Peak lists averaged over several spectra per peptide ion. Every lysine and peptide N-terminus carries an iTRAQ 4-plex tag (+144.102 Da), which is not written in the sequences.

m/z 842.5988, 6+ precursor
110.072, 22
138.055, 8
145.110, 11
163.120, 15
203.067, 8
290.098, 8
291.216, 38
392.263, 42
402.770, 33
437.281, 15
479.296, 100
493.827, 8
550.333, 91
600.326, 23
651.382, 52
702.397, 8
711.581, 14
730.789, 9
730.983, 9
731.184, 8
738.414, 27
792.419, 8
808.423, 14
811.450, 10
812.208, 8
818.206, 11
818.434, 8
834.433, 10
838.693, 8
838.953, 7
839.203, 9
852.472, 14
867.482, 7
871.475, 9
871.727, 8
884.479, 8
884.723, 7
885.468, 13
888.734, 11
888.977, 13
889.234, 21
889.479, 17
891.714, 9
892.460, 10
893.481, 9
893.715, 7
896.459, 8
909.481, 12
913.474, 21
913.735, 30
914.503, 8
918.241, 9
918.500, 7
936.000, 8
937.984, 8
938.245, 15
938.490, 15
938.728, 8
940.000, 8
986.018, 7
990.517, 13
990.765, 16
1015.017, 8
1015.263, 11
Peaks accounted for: Imm-H (110.07) | intact tag (145.11) | int(SD) (203.07) | int(SSD) (290.10) | y1 (291.22) | y2 (392.26) | b3++ (402.77) | b4-H3PO4++ (437.28) | y3 (479.30) | b5-H3PO4++ (493.83) | y4 (550.33) | y5 (651.38) | y6 (738.41) | b11++ (792.42) | y8 (909.48)
Top hit: KKDS[+79.9663]LNGSSGPVTTARPALSATPNHVEHTLSVSSDSGNSTASTK
Certainty: 0.75

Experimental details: The sample was prepared from Mus musculus. Fragmentation mode: HCD.